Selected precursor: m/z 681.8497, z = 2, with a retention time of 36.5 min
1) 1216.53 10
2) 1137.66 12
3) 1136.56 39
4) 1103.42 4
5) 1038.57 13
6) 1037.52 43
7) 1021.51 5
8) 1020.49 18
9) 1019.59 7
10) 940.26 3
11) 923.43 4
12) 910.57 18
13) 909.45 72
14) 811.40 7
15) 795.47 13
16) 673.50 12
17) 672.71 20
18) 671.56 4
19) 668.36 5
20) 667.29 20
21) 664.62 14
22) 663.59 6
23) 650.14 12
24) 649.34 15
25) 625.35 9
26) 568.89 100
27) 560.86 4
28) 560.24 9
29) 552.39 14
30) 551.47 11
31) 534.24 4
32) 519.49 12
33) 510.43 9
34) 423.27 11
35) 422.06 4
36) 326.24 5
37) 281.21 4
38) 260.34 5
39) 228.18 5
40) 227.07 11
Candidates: {"LLVQNQDEM(diox)LK": 0.90}
Modified residues: dioxidation on M9
Monoisotopic mass: 1361.6861 Da
Intensity explained: 87%
Observed mass: 1361.685 Da
Stretches of unproven order: none
Matched peaks:
y9++ 568.89
y7 909.45
y8 1037.52
y9 1136.56
y5 667.29
prec-H2O++ 672.71
y7 isotope 910.57
y8-NH3 1020.49
y5-H2O 649.34
y4 552.39
y6 795.47
y8 isotope 1038.57
y8++ 519.49
y9 isotope 1137.66
y3 423.27
b5-NH3 551.47
b2 227.07
b10 1216.53
y10++ 625.35
y8-H2O++ 510.43
b7 811.40
y8-H2O 1019.59
y5 isotope 668.36
y2 260.34
b3 326.24
y8-NH3 isotope 1021.51
b9 1103.42
y4-H2O 534.24
b8-NH3 923.43

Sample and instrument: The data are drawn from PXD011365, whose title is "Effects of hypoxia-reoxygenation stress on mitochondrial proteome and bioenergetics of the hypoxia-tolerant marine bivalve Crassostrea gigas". The material is from Magallana gigas. The sample: material: gill mitochondria. The protease here was trypsin. Fragmentation: CID. Fragment tolerance: 0.5 m/z.